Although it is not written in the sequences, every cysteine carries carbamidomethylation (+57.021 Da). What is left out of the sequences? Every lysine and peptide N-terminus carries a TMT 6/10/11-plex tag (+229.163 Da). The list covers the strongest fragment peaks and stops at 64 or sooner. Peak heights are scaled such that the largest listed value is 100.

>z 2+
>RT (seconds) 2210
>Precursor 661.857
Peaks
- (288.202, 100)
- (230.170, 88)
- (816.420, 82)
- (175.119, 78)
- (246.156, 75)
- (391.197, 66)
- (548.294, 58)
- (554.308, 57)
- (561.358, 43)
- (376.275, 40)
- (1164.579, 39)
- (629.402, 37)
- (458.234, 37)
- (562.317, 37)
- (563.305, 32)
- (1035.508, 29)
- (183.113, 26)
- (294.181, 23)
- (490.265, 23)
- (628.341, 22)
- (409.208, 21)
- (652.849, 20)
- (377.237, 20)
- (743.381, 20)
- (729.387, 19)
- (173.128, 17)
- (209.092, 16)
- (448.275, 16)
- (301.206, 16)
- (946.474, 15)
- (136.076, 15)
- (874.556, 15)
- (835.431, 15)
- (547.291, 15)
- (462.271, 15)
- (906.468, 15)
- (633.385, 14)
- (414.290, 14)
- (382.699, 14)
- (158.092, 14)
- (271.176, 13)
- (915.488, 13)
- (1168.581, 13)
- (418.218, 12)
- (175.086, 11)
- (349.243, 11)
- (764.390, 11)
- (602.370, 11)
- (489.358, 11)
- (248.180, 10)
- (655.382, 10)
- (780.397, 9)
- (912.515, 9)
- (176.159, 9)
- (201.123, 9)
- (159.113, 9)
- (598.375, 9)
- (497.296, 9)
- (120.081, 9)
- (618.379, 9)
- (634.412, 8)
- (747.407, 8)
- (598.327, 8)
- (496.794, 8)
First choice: FANW[+15.9949]AAELR (prob. 0.90)
Mods: oxidation on W4
Matched intensity: 33%
Bonds covered: 8 of 8
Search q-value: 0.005
Protein: Adenylosuccinate lyase (DQK91_02565, A0A6P1ZM09)
Neutral mass: 1321.699 Da
Order not fixed by the main ion series: none
Fragment assignments: 120.081 immonium F; 158.092 y(1)-NH3; 175.119 y(1); 230.170 whole tag; 271.176 y(2)-NH3; 288.202 y(2); 349.243 a(1); 377.237 b(1); 448.275 b(2); 562.317 b(3); 652.849 precursor-H2O++; 743.381 y(6)-H2O; 764.390 b(4); 835.431 b(5); 906.468 b(6); 946.474 y(8); 1035.508 b(7)

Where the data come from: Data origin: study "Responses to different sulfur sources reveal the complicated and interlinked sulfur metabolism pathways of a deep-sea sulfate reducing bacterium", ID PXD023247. Sampled organism(s): Oceanidesulfovibrio marinus. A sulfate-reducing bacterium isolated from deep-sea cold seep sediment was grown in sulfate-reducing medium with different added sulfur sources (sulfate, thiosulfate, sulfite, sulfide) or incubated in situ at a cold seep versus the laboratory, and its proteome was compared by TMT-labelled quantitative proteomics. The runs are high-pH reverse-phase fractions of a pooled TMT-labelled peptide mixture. Sample conditions: run type: fraction series; strain: CS1; material: cells. Proteins were cut into peptides with trypsin. Setup: Q Exactive Plus, HCD.